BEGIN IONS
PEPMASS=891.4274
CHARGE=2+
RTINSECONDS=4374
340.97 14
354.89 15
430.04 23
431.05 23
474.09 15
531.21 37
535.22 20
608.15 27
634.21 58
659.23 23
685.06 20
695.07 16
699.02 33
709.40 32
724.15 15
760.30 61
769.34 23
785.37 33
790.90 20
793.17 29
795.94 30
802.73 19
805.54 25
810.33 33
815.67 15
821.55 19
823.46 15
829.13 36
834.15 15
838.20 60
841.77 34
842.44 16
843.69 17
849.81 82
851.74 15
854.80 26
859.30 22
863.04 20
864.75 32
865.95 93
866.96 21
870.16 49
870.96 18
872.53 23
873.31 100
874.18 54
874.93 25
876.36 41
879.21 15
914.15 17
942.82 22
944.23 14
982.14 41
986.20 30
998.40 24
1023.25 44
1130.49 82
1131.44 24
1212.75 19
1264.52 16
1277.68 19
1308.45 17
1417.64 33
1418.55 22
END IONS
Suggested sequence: [Carbamidomethyl]-FC[Carbamidomethyl]STVGEALTQGGLER, probability 90%
Formula: C74H120N22O27S; Precursor mass error: -0.6 ppm; Matched intensity: 33%; Bonds covered: 8 of 15; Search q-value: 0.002; Source protein: EF-hand domain-containing protein (PMACD_LOCUS4461, A0A821Q344); Protein positions: 580-595
Interpreted peaks: [(474.09, "y4"), (531.21, "y5"), (659.23, "y6"), (760.30, "y7"), (873.31, "y8"), (1130.49, "y11"), (1417.64, "y14"), (838.20, "b7"), (1308.45, "b12"), (535.22, "b4-H2O"), (634.21, "b5-H2O"), (709.40, "y14^2 or b6"), (874.18, "y8+i"), (1131.44, "y11+i"), (1418.55, "y14+i")]

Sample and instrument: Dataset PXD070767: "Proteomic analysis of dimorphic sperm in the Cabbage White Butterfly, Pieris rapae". The sample comes from Pieris rapae rapae. Experimental condition: health: wild-caught adult male. The digest was prepared with trypsin. Spectra were recorded on Orbitrap Fusion Lumos using CID fragmentation. Fragment m/z values are accurate only to about 0.5.